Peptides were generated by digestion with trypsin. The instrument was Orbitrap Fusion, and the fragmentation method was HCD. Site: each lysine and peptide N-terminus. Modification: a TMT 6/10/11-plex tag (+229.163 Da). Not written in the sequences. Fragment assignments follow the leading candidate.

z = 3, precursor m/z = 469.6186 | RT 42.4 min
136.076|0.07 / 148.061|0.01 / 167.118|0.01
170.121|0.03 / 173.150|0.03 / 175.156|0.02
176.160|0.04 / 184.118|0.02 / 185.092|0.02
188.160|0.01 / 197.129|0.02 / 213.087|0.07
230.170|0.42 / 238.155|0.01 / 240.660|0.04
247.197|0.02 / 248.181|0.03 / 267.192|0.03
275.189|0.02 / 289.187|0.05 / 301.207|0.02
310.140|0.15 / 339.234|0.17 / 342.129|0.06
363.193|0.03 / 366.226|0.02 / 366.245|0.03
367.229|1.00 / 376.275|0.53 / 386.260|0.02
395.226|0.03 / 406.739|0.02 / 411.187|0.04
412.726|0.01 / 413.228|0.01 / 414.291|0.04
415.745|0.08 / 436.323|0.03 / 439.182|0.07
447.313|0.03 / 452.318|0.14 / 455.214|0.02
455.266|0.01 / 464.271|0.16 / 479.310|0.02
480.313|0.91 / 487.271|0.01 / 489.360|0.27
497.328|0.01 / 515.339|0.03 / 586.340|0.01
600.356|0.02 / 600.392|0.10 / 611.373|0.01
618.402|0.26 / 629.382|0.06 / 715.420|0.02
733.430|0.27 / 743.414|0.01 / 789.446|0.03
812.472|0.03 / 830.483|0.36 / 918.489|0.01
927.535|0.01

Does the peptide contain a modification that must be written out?
No, none.

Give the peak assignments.
- 184.118: b1++
- 185.092: int. PD-CO
- 213.087: int. PD
- 230.170: intact tag
- 240.660: b2++
- 289.187: b3++
- 310.140: int. PPD
- 339.234: a1+
- 342.129: int. PDE
- 367.229: b1+
- 376.275: y1+
- 395.226: b5++
- 406.739: y5-H2O++
- 415.745: y5++
- 439.182: int. PPDE
- 452.318: a2+
- 455.214: int. PDEL
- 455.266: y6-H2O++
- 464.271: y6++
- 480.313: b2+
- 489.360: y2+
- 600.392: y3-H2O+
- 618.402: y3+
- 715.420: y4-H2O+
- 733.430: y4+
- 789.446: b5+
- 812.472: y5-H2O+
- 830.483: y5+
- 918.489: b6+
- 927.535: y6+

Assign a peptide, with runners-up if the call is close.
HLPPDELK, probability 99%